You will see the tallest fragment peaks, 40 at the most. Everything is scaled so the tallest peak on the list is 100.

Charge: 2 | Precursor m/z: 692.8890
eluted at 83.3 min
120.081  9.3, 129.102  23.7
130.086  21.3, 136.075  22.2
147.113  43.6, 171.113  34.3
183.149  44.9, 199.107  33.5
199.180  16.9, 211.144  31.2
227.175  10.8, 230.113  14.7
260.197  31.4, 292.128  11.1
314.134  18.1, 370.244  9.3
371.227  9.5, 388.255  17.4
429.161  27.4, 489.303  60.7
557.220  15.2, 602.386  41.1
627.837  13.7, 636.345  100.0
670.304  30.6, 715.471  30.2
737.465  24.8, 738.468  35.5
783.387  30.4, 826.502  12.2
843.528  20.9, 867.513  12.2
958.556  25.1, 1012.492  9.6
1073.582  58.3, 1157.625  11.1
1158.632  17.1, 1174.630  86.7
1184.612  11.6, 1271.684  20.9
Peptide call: LPTDDQLLTQIK - very strong, 99%
Formula: C61H105N15O21
Calculated mass: 1383.7609 Da
Backbone bonds with an ion: 11 of 11
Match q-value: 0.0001
Measured neutral mass: 1383.763 Da
Fragment ions: y1 at 147.113, y2 at 260.197, y3 at 388.255, y4 at 489.303, y5 at 602.386, y6 at 715.471, y7 at 843.528, y8 at 958.556, y9 at 1073.582, y10 at 1174.630, y11 at 1271.684, y11++ at 636.345, b2 at 211.144, b6 at 670.304, b7 at 783.387, y1-H2O at 129.102, y1-NH3 at 130.086, y3-H2O at 370.244, y3-NH3 at 371.227, y7-NH3 at 826.502, y11-NH3++ at 627.837, a2 at 183.149, internal-PT-CO at 171.113, internal-PT at 199.107, internal-LL-CO at 199.180, internal-LL at 227.175, internal-TQ at 230.113, internal-PTD at 314.134, internal-PTDD at 429.161, internal-PTDDQ at 557.220

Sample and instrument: The sample was sourced from Marchantia polymorpha. The proteins underwent trypsin digestion. Spectra were recorded on Orbitrap Exploris 480 using HCD fragmentation.